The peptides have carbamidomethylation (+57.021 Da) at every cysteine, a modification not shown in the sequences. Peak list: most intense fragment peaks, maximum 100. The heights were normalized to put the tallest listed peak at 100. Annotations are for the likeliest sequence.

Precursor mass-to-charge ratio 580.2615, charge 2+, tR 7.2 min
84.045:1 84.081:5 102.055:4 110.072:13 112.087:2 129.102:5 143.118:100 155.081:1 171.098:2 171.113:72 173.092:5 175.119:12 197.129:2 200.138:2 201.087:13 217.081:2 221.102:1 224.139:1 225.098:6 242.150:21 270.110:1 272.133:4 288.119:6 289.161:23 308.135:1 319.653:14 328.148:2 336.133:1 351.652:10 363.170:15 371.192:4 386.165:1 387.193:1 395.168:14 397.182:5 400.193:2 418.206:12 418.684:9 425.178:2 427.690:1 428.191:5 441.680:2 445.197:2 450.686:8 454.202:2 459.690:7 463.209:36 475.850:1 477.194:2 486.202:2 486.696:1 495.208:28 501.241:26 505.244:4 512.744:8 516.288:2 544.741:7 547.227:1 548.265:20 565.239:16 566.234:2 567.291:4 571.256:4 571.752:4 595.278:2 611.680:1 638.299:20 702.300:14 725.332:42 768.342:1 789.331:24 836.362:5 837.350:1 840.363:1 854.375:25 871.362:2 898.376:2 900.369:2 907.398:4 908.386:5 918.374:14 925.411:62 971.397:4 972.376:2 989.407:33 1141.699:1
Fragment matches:
y1: 175.119
y2: 289.161
y3: 418.206
y4: 565.239
y5: 702.300
y5++: 351.652
y6: 789.331
y6++: 395.168
y7: 918.374
y7++: 459.690
y8: 989.407
y8++: 495.208
y9++: 544.741
b2: 171.113
b3: 242.150
b4: 371.192
b6: 595.278
b8: 871.362
y2-NH3: 272.133
y3-H2O: 400.193
y4-CH4SO: 501.241
y4-H2O: 547.227
y5-CH4SO: 638.299
y5-CH4SO++: 319.653
y6-CH4SO: 725.332
y6-CH4SO++: 363.170
y6-H2O++: 386.165
y7-CH4SO: 854.375
y7-H2O: 900.369
y7-CH4SO++: 427.690
y7-H2O++: 450.686
y8-CH4SO: 925.411
y8-H2O: 971.397
y8-NH3: 972.376
y8-CH4SO++: 463.209
y8-H2O++: 486.202
y8-NH3++: 486.696
y9-CH4SO++: 512.744
b3-H2O: 224.139
a2: 143.118
a6: 567.291
p-CH4SO++: 548.265
p-H2O++: 571.256
p-NH3++: 571.752
int AE-CO: 173.092
int AE: 201.087
int ES: 217.081
int SH: 225.098
int AES-H2O: 270.110
int AES: 288.119
int AESH: 425.178
immonium E-H2O: 84.045
immonium E: 102.055
immonium H: 110.072
immonium R-NH3: 112.087
Peptide candidates:
* AVAESHM[+15.9949]ENR 99%
Modified residues: oxidation on M7; Elemental formula: C45H74N16O18S; Calculated monoisotopic mass: 1158.5088 Da; Cleavages seen: 9 of 9; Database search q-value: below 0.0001; Residues whose order the peaks leave open: none

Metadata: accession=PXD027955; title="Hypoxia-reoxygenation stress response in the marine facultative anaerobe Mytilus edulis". The biological source of the sample is Mytilus edulis. Sample conditions: material: digestive gland mitochondria; extract: phosphoprotein enrichment; treatment: hypoxia-reoxygenation (10 min anoxia, 15 min reoxygenation). The peptides come from proteins digested with trypsin. Measured on Q Exactive.